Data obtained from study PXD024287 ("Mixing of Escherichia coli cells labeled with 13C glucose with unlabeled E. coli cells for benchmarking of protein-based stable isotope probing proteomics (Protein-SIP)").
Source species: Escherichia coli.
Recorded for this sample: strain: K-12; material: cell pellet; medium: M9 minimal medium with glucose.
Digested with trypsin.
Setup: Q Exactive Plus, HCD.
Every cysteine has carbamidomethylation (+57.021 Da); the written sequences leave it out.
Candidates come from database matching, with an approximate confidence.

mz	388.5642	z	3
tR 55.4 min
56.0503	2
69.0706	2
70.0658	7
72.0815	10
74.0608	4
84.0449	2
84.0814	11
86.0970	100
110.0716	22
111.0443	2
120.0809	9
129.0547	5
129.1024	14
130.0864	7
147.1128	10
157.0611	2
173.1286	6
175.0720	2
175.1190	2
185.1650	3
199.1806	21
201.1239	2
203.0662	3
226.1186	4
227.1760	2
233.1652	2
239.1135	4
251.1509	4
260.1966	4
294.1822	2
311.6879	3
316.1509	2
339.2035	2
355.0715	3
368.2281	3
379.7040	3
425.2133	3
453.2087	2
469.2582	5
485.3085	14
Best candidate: LISDLHPQLK - confident
Formula: C53H90N14O15 | Calculated mass: 1162.6710 Da | Share of listed intensity explained: 83% | Protein match: N-acetyl-gamma-glutamyl-phosphate reductase (argC, Q8X732) | Organism: Escherichia coli | Measured neutral mass: 1162.671 Da | Residues whose order the peaks leave open: S3-D4, P7-Q8
Fragment ions:
70.0658: imm(P)
74.0608: y(1)++
84.0449: imm(Q-NH3)
84.0814: imm(K-NH3)
86.0970: imm(L/I)
110.0716: imm(H)
129.1024: y(1)-H2O
130.0864: y(1)-NH3
147.1128: y(1)
173.1286: IS-CO internal
175.0720: SD-CO internal
199.1806: a(2)
201.1239: IS internal
203.0662: SD internal
226.1186: PQ internal
227.1760: b(2)
251.1509: LH internal
260.1966: y(2)
311.6879: y(5)++
316.1509: ISD internal
339.2035: PQL internal
368.2281: y(6)++
453.2087: SDLH internal
469.2582: y(8)++
485.3085: y(4)